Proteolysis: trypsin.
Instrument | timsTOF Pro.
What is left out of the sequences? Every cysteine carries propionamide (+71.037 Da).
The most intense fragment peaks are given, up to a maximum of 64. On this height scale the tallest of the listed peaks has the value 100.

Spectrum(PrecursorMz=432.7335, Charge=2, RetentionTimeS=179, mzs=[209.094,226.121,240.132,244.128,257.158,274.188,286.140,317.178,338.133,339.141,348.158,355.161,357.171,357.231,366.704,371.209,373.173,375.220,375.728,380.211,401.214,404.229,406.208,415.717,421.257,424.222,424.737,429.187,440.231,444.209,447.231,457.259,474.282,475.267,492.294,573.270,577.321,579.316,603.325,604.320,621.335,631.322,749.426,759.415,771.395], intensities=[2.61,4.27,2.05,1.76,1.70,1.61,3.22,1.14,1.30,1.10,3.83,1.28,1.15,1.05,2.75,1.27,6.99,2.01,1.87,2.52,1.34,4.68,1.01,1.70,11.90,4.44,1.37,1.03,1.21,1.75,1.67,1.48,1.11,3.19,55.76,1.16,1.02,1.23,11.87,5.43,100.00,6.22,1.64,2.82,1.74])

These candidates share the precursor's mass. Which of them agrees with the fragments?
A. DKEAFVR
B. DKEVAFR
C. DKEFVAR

A, sequence DKEAFVR. b and y ions that find a matching peak: 9 for A, 6 for B and 6 for C.

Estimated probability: 99%
Fragment assignments:
ion	m/z
y(2)	274.188
y(3)	421.257
y(4)	492.294
y(5)	621.335
y(6)	749.426
y(6)(2+)	375.220
b(2)	244.128
b(3)	373.173
b(4)	444.209
y(2)-NH3	257.158
y(3)-NH3	404.229
y(4)-H2O	474.282
y(4)-NH3	475.267
y(5)-H2O	603.325
y(6)-NH3(2+)	366.704
b(2)-H2O	226.121
b(3)-H2O	355.161
b(5)-H2O	573.270
precursor-NH3(2+)	424.222
internal EAF	348.158